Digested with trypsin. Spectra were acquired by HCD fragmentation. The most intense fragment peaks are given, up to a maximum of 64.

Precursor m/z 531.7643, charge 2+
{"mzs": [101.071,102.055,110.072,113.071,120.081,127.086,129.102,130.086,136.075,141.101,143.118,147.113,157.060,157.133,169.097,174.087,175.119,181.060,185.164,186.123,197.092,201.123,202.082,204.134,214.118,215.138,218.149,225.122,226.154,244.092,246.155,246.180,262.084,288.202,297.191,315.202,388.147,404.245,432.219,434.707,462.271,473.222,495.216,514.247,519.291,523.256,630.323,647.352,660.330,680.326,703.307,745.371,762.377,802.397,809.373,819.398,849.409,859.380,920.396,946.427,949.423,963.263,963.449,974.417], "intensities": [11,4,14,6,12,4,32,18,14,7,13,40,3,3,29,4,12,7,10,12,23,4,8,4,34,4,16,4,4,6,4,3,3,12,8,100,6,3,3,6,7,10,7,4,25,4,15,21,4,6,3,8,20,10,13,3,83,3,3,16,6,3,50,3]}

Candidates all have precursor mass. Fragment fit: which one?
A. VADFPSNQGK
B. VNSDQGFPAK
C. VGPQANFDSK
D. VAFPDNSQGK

Candidate B: VNSDQGFPAK.

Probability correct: 99%
Peak labels: 101.071 -> Q immonium, 120.081 -> F immonium, 129.102 -> y1-H2O, 130.086 -> y1-NH3, 141.101 -> int. PA-CO, 147.113 -> y1, 169.097 -> int. PA, 174.087 -> int. NS-CO, 186.123 -> a2, 197.092 -> b2-NH3, 201.123 -> y2-NH3, 202.082 -> int. NS, 214.118 -> b2, 218.149 -> y2, 244.092 -> int. DQ, 297.191 -> y3-H2O, 315.202 -> y3, 388.147 -> int. SDQG, 462.271 -> y4, 473.222 -> y9-H2O++, 519.291 -> y5, 523.256 -> precursor-NH3++, 630.323 -> y6-NH3, 647.352 -> y6, 762.377 -> y7, 849.409 -> y8, 946.427 -> y9-NH3, 963.449 -> y9